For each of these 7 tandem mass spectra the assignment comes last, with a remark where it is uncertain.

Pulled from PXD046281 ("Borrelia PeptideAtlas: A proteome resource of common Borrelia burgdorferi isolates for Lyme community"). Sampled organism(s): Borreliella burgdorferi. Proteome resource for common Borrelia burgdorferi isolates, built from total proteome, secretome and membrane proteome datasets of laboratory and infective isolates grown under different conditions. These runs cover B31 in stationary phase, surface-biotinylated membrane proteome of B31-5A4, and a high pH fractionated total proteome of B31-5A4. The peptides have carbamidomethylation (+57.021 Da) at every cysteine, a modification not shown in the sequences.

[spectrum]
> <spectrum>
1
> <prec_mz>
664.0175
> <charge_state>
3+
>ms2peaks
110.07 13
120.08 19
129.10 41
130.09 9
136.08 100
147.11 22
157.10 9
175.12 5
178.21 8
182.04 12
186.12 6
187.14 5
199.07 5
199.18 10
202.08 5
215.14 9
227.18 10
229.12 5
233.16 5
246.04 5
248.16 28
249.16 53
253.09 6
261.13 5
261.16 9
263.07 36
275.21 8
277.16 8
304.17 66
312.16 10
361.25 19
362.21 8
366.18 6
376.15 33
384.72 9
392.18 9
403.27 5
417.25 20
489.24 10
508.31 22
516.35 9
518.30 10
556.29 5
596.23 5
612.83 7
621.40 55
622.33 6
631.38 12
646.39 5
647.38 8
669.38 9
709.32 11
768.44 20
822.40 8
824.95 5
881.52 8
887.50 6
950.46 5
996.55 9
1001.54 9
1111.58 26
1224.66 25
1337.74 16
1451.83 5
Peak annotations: 110.07 [imm H] | 129.10 [y1-18] | 130.09 [y1-17] | 136.08 [imm Y] | 147.11 [y1] | 249.16 [a2] | 275.21 [y2] | 277.16 [b2] | 366.18 [internal DIH] | 376.15 [internal LDM[Oxidation]] | 384.72 [y6^2] | 392.18 [b3] | 403.27 [y3] | 489.24 [internal LDM[Oxidation]L] | 516.35 [y4] | 556.29 [y9^2] | 612.83 [y10^2] | 631.38 [y5] | 669.38 [y11^2] | 768.44 [y6] | 881.52 [y7] | 996.55 [y8] | 1111.58 [y9] | 1224.66 [y10] | 1337.74 [y11]
Interpretation: YLDM[Oxidation]LLIDDIHDLQKK picked at isotope +1, very strong, 99%

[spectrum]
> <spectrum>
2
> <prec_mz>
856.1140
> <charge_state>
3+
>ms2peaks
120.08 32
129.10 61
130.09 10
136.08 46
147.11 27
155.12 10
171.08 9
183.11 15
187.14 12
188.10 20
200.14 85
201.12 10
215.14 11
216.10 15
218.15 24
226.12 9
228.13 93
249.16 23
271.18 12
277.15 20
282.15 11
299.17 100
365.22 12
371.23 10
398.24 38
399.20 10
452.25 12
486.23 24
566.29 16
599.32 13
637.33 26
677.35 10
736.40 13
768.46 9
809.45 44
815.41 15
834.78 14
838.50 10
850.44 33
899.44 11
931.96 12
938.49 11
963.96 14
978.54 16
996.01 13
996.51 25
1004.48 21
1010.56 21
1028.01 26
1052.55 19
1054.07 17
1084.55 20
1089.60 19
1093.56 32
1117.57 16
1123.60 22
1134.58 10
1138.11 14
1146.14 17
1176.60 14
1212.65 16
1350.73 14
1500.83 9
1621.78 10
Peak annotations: 120.08 [imm F] | 129.10 [y1-18] | 130.09 [y1-17] | 147.11 [y1] | 183.11 [y3^2] | 200.14 [a2] | 201.12 [y2-17] | 218.15 [y2] | 228.13 [b2] | 271.18 [a3] | 282.15 [b3-17] | 299.17 [b3] | 365.22 [y3] | 371.23 [internal IKE] | 398.24 [b4] | 399.20 [internal NVAN] | 452.25 [y4] | 566.29 [y5] | 637.33 [y6] | 677.35 [y12^2] | 736.40 [y7] | 768.46 [b7] | 850.44 [y8] | 899.44 [y16^2] | 931.96 [y17-64^2] | 963.96 [y17^2] | 978.54 [y9] | 996.01 [y18-64^2] | 996.51 [y18-64^2 iso1] | 1028.01 [y18^2] | 1052.55 [y19-64^2] | 1084.55 [y19^2] | 1093.56 [y10] | 1176.60 [y11-64] | 1212.65 [b11]
Interpretation: NLAVIKELSEDLM[Oxidation]DKNVANSFAK picked at isotope +1, very strong, 99%

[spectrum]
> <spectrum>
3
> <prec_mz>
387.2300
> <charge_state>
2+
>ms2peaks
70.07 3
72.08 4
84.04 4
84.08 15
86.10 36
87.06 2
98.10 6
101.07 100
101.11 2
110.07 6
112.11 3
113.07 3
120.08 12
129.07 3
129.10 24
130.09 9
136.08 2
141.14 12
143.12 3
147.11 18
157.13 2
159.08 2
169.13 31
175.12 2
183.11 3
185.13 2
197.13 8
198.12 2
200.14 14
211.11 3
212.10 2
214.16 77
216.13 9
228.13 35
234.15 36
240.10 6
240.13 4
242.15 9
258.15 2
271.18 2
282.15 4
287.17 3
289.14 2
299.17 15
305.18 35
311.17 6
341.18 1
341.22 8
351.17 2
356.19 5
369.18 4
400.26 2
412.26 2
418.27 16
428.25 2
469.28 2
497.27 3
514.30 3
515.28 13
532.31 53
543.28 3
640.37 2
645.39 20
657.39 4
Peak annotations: 84.08 [imm K-17] | 86.10 [imm L/I] | 87.06 [imm N] | 101.11 [imm K] | 129.10 [y1-18] | 130.09 [y1-17] | 147.11 [y1] | 157.13 [internal AL-28] | 185.13 [internal AL] | 214.16 [a2] | 216.13 [y2-18] | 234.15 [y2] | 242.15 [b2] | 258.15 [y5-17^2] | 299.17 [internal NAL] | 356.19 [b3] | 400.26 [y4-18] | 418.27 [y4] | 514.30 [y5-18] | 515.28 [y5-17] | 532.31 [y5]
Interpretation: [Acetyl]-AKNALSK, strong, 90%; else [Acetyl]-AKNLASK, very weak, 10%
These differ by one swap of neighbours.

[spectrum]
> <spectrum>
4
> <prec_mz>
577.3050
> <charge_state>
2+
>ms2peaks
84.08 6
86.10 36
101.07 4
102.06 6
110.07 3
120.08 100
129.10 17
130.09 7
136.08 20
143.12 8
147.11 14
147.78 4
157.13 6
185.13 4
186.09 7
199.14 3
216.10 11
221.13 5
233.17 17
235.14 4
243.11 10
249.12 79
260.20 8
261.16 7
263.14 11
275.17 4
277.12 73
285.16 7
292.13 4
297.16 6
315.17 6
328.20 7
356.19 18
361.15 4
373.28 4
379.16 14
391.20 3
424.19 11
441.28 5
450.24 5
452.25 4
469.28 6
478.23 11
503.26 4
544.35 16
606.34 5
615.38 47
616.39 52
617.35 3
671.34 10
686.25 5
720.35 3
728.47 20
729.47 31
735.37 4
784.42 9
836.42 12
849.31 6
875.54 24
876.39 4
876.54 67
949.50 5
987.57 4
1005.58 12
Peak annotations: -
Interpretation: unidentified

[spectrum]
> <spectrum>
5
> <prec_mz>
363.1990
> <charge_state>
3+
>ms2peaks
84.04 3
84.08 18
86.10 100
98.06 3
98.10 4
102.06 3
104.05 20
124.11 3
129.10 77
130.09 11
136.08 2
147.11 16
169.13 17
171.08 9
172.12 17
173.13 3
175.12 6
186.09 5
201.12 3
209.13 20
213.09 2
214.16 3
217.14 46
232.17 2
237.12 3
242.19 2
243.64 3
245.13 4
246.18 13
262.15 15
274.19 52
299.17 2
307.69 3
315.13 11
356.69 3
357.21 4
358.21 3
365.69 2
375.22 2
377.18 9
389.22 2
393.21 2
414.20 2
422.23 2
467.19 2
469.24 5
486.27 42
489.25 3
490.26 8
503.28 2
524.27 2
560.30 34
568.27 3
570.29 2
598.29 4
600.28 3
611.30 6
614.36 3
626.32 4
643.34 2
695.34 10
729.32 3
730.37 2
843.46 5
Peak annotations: -
Interpretation: unidentified

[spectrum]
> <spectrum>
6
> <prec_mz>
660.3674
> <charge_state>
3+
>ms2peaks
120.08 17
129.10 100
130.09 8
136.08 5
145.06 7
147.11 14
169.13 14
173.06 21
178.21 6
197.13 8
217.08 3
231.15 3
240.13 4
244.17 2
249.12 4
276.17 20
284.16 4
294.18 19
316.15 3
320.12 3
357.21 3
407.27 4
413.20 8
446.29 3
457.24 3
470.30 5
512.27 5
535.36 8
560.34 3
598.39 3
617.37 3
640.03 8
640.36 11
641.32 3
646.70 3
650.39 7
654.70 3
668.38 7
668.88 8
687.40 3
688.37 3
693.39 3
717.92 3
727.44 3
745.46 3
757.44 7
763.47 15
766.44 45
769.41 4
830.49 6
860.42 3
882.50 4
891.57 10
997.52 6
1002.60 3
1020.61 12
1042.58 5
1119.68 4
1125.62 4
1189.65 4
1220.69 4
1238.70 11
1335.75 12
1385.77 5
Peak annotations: 120.08 [imm F] | 129.10 [y1-18] | 130.09 [y1-17] | 147.11 [y1] | 276.17 [y2-18] | 284.16 [internal PVS] | 294.18 [y2] | 316.15 [internal VSE] | 357.21 [internal VEK] | 407.27 [y3] | 413.20 [internal PVSE] | 446.29 [y7^2] | 470.30 [internal VEKL] | 512.27 [internal PVSEV] | 535.36 [y4] | 560.34 [y9^2] | 641.32 [internal PVSEVE] | 650.39 [y5] | 668.38 [y11^2] | 668.88 [y11^2 iso1] | 717.92 [y12^2] | 745.46 [y6-18] | 757.44 [y13-18^2] | 763.47 [y6] | 766.44 [y13^2] | 830.49 [y14^2] | 891.57 [y7] | 1002.60 [y8-18] | 1020.61 [y8] | 1119.68 [y9] | 1335.75 [y11]
Interpretation: [Acetyl]-EFKPVSEVEKLDKIFK picked at isotope +1, very strong, 99%

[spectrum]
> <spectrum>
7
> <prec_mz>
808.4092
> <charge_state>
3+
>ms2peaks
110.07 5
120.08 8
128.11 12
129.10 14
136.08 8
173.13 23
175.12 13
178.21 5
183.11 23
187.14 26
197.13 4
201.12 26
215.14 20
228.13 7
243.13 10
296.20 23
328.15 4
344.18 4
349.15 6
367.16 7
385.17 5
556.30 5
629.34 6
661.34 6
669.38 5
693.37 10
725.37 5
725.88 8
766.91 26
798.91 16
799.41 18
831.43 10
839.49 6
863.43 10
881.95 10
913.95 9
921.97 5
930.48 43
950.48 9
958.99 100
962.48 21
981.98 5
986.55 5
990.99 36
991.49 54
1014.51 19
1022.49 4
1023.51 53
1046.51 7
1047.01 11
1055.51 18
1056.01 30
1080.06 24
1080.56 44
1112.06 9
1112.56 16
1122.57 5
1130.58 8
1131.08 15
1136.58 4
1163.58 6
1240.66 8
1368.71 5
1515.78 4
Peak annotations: 120.08 [imm F] | 173.13 [a2] | 175.12 [y1] | 183.11 [b2-18] | 201.12 [b2] | 296.20 [b3-18] | 328.15 [internal PTE] | 344.18 [internal TLE] | 385.17 [internal EGPT] | 556.30 [y4-17] | 629.34 [y11-64^2] | 661.34 [y11^2] | 669.38 [y5-17] | 693.37 [y12-64^2] | 725.37 [y12^2] | 725.88 [y12^2 iso1] | 766.91 [y13-64^2] | 798.91 [y13^2] | 799.41 [y13^2 iso1] | 831.43 [y14-64^2] | 839.49 [y7-17] | 863.43 [y14^2] | 881.95 [y15-64^2] | 913.95 [y15^2] | 930.48 [y16-64^2] | 958.99 [y17-64^2] | 962.48 [y16^2] | 981.98 [y17-18^2] | 986.55 [y8-17] | 990.99 [y17^2] | 991.49 [y17^2 iso1] | 1023.51 [y18-64^2] | 1046.51 [y18-18^2] | 1047.01 [y18-17^2] | 1055.51 [y18^2] | 1056.01 [y18^2 iso1] | 1080.06 [y19-64^2] | 1080.56 [y19-64^2 iso1] | 1112.06 [y19^2] | 1112.56 [y19^2 iso1]
Interpretation: VTLEGPTEFQGNM[Oxidation]FGLLNQRR, very strong, 99%